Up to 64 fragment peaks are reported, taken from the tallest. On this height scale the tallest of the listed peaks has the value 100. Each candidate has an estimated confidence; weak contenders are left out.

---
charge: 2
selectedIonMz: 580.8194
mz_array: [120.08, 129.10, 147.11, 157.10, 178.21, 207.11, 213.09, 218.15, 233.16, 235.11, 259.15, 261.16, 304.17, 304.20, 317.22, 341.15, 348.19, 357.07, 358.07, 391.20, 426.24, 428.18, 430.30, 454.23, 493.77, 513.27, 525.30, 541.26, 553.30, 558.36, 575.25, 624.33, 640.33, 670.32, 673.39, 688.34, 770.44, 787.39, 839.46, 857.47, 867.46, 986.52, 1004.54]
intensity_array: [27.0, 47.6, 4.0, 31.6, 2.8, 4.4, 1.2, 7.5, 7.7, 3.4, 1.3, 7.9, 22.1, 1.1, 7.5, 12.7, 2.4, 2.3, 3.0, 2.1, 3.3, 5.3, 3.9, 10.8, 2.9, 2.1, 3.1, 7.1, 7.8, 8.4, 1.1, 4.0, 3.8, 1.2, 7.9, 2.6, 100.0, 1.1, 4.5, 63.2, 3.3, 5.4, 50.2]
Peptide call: [Carbamyl]-IFSPDQIVAK
Certainty: 80%
Lower-ranked matches: something unlisted (prob. 20%)
Neutral mass: 1159.624 Da
Peaks accounted for: {"y1 +K": 147.11, "y2 +A": 218.15, "y3 +V": 317.22, "y4 +I": 430.30, "y5 +Q": 558.36, "y6 +D": 673.39, "y7 +P": 770.44, "y8 +S": 857.47, "y9 +F": 1004.54, "b1 +[Carbamyl]-I": 157.10, "b2 +F": 304.17, "b3 +S": 391.20, "y8-H2O": 839.46, "y9-H2O": 986.52, "y9-H2O^2": 493.77, "a1": 129.10, "int(FS-CO)": 207.11, "int(PD)": 213.09, "int(FS)": 235.11, "int(PDQ)": 341.15, "int(SPDQ)": 428.18, "int(PDQI)": 454.23, "int(PDQIV)": 553.30, "int(PDQIVA)": 624.33, "imm(F)": 120.08}

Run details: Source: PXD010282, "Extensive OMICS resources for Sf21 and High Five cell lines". Organisms in this study: Spodoptera frugiperda and Trichoplusia ni. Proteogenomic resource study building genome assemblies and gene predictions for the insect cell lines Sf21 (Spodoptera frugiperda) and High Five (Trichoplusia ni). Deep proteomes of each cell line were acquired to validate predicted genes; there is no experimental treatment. Recorded for this sample: strain: High Five; material: cells; extract: tryptic peptides, high pH reversed-phase prefractionated; method: MaxQuant Andromeda peak list, HCD FTMS. Protease used: trypsin. Note that fragments of known charge are reported as if singly charged.